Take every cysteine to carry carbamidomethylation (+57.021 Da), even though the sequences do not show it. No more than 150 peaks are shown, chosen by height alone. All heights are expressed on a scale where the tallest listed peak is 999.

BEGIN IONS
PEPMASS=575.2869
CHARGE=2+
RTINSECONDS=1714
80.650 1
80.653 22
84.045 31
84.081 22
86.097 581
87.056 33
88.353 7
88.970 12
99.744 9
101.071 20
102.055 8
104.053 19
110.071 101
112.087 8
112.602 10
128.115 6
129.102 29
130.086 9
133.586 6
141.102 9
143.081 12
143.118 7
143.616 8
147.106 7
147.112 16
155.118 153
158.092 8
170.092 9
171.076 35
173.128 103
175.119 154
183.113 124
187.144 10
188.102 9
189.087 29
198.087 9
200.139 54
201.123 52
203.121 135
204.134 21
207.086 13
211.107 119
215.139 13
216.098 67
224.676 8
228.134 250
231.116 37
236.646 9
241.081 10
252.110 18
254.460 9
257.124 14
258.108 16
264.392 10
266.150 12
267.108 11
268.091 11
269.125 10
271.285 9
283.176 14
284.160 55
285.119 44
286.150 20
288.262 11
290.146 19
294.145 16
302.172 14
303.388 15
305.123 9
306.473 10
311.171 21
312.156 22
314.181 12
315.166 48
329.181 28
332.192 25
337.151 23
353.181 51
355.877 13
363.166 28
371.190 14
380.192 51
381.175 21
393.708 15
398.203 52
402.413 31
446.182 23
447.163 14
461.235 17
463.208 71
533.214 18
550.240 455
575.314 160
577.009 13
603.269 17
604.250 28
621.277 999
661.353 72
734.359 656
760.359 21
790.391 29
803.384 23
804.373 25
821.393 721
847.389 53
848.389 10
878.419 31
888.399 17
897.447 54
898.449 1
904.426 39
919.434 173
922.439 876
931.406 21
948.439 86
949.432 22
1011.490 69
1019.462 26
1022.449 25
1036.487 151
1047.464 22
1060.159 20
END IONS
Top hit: LNTSLASCQR
Reliability: 0.99
PTMs: only the fixed ones
Precursor error: -1.4 ppm
Explained intensity: 74%
Cleavages seen: 9 of 9
Protein match: Paramyosin (A0A3Q0KEE5)
Order taken from the database: none
What each peak is:
m/z 621.277: y5
m/z 922.439: y8
m/z 821.393: y7
m/z 734.359: y6
m/z 86.097: immonium L/I
m/z 550.240: y4
m/z 228.134: b2
m/z 175.119: y1
m/z 1036.487: y9
m/z 183.113: int. SL-H2O
m/z 211.107: b2-NH3
m/z 173.128: int. SL-CO
m/z 463.208: y3
m/z 216.098: int. NT
m/z 284.160: int. TSL-H2O
m/z 200.139: a2
m/z 847.389: b8
m/z 201.123: int. SL
m/z 398.203: b4-H2O
m/z 904.426: y8-H2O
m/z 171.076: int. TS-H2O
m/z 87.056: immonium N
m/z 84.045: immonium Q-NH3
m/z 189.087: int. TS
m/z 604.250: y5-NH3
m/z 329.181: b3
m/z 1019.462: y9-NH3
m/z 804.373: y7-NH3
m/z 446.182: y3-NH3
m/z 803.384: y7-H2O
m/z 312.156: b3-NH3
m/z 311.171: b3-H2O
m/z 101.071: immonium Q
m/z 286.150: y2-NH3
m/z 533.214: y4-NH3
m/z 603.269: y5-H2O
m/z 302.172: int. TSL
m/z 447.163: int. ASCQ
m/z 848.389: b8 isotope
m/z 198.087: int. NT-H2O
m/z 188.102: int. NT-CO
m/z 158.092: y1-NH3
m/z 112.087: immonium R-NH3
Likely interfering peptide: VMEESIEQGK (2+, m/z 575.28): y1 147.112, y2 204.134, b2 231.116, y3 332.192, y4 461.235, y6 661.353, y7 790.391, y8 919.434

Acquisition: Species of origin: Schistosoma mansoni. Recorded for this sample: material: esophageal fragment of adult worm; time: adult, 45 days after mouse infection. The protease here was trypsin. MS instrument: Q Exactive HF.